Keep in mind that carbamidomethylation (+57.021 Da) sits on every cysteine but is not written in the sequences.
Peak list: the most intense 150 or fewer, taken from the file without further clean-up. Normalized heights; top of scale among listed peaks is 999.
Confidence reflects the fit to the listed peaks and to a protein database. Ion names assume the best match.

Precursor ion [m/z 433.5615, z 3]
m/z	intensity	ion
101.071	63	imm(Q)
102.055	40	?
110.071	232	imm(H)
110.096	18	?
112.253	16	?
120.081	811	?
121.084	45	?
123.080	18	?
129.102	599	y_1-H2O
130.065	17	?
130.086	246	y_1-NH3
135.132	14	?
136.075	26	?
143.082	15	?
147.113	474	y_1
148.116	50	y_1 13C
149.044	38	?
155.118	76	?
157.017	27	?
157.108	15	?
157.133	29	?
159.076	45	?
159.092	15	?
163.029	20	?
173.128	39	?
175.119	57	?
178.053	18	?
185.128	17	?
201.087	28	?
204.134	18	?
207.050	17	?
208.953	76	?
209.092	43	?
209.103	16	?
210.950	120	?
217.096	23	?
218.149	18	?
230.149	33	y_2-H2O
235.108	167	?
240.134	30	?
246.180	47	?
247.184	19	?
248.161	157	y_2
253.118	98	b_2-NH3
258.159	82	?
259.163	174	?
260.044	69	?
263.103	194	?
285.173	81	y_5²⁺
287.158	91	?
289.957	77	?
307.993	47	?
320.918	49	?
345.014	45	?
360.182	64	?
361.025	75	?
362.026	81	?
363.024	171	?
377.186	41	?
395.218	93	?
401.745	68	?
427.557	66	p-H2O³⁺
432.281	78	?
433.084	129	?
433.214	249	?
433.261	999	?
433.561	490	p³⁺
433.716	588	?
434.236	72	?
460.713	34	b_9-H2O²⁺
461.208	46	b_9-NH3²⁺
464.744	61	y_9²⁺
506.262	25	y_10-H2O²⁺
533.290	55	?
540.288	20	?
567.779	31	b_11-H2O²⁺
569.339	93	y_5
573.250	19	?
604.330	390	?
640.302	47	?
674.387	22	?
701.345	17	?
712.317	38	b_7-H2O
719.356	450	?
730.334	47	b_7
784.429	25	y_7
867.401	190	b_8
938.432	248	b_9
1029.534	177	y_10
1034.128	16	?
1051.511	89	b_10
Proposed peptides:
1. [Delta:H(2)C(2)]-DKTGSSQHAITK: probable
PTMs: an acetaldehyde adduct on the N-terminus
Monoisotopic mass: 1297.6626 Da
Precursor error: +0.0 ppm
Explained intensity: 36%
Backbone bonds with an ion: 8 of 11
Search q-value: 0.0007
Precursor neutral mass: 1297.663 Da

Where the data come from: Source organism: Nicotiana benthamiana. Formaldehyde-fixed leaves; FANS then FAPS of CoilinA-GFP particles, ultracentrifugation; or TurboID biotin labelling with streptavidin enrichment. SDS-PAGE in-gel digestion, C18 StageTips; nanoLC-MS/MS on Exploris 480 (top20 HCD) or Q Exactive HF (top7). Conditions of this sample: material: leaf nuclear fractions and isolated Cajal bodies; extract: fluorescence-activated sorted nuclei and particles, crosslink reversed; method: label-free, Orbitrap Exploris 480, top20 HCD; pooled peak list. The sample was digested using trypsin. The software merged each recognised isotope cluster into one peak at charge 1.